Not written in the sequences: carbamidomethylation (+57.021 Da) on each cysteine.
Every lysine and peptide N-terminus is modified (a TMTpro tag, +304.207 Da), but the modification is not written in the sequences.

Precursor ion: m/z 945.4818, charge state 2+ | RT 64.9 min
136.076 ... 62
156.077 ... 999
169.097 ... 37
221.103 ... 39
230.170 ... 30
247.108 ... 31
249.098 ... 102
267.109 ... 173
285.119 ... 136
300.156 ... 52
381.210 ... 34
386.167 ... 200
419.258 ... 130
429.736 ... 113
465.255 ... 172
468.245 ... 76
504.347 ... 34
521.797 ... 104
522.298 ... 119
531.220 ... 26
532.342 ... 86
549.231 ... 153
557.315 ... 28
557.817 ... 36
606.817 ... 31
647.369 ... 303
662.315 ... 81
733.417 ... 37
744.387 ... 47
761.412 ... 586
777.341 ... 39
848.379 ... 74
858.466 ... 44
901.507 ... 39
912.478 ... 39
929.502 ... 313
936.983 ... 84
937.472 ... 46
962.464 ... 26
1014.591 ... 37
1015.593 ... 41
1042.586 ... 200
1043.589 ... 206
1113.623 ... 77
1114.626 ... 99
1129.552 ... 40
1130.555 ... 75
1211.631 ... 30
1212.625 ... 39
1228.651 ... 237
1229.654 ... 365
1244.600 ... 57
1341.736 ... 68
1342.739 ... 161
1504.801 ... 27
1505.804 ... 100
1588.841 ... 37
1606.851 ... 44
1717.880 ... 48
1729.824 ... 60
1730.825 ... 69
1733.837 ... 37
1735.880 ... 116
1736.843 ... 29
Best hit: NIDNPAIADIYTEH - 99%
PTMs: only the fixed ones | Elemental formula: C77[13C]7H129N19[15N]2O28 | Calculated monoisotopic mass: 1888.9491 Da | Precursor mass error: -0.1 ppm | Cleavages seen: 13 of 13 | Protein: WD repeat-containing protein 1 (Wdr1, O88342) | Protein positions: 44-57 | Cleavage: one end was not made by the enzyme
Annotated peaks: Imm-Y (136.076), y(1) (156.077), internal-PA (169.097), y(2)-H2O (267.109), y(2) (285.119), internal-IAD (300.156), y(3) (386.167), b(1) (419.258), internal-PAIAD (468.245), a(2) (504.347), y(4)-H2O (531.220), b(2) (532.342), y(4) (549.231), b(3) (647.369), y(5) (662.315), a(4) (733.417), b(4)-NH3 (744.387), b(4) (761.412), y(6) (777.341), y(7) (848.379), b(5) (858.466), a(6) (901.507), b(6)-NH3 (912.478), b(6) (929.502), a(7) (1014.591), a(7) iso1 (1015.593), b(7) (1042.586), b(7) iso1 (1043.589), b(8) (1113.623), b(8) iso1 (1114.626), y(10) (1129.552), b(9)-NH3 (1211.631), b(9)-NH3 iso1 (1212.625), b(9) (1228.651), b(10) (1341.736), b(11) (1504.801)

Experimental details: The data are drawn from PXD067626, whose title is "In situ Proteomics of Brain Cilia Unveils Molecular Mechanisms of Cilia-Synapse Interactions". In terms of species, the sample is from Mus musculus. Conditions of this sample: extract: streptavidin-enriched biotinylated proteins; fraction: fraction 3. Protein digestion was performed with trypsin. The method of fragmentation was HCD.